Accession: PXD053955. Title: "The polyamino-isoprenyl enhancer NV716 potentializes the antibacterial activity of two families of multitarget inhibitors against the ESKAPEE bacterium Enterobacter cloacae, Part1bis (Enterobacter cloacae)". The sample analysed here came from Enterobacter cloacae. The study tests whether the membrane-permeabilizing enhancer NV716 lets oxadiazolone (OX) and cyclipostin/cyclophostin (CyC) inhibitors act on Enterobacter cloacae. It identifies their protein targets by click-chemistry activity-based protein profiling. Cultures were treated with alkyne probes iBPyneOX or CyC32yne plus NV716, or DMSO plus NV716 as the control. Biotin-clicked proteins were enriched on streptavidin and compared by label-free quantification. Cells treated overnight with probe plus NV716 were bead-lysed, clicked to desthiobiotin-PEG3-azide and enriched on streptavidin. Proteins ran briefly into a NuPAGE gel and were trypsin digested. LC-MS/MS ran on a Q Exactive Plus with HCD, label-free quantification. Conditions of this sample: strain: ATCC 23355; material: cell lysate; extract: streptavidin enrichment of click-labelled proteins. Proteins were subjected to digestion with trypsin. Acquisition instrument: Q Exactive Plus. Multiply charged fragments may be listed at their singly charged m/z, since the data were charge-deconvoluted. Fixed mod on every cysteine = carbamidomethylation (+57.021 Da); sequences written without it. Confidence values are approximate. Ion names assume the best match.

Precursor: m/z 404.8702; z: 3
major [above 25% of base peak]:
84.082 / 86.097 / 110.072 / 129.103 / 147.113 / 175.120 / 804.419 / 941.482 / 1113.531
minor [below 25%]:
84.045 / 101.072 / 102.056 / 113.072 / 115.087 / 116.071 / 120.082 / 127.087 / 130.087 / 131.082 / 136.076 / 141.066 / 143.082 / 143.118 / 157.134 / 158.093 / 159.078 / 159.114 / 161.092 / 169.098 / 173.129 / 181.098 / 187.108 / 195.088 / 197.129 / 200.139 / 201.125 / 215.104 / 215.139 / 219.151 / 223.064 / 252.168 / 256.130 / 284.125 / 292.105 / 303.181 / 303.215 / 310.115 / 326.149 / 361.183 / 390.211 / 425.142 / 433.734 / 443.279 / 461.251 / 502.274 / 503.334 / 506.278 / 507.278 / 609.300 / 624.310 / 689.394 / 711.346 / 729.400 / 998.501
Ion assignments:
y1	175.12
L/I immonium	86.10
H immonium	110.07
y10	1113.53
K-NH3 immonium	84.08
y7	804.42
y8	941.48
y9	998.50
a2	187.11
y6	689.39
internal-GH	195.09
internal-SI-CO	173.13
y4++	252.17
y1-NH3	158.09
internal-DGH	310.12
y2	303.22
y4	503.33
internal-SI	201.13
b2	215.10
internal-DGHD	425.14
y3-NH3++	200.14
Candidate: VDGHDADSIKR, 99%
Monoisotopic mass: 1211.5895 Da | Bond coverage: 8 of 10 | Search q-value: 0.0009 | Precursor neutral mass: 1211.589 Da | Specificity: one end was not made by the enzyme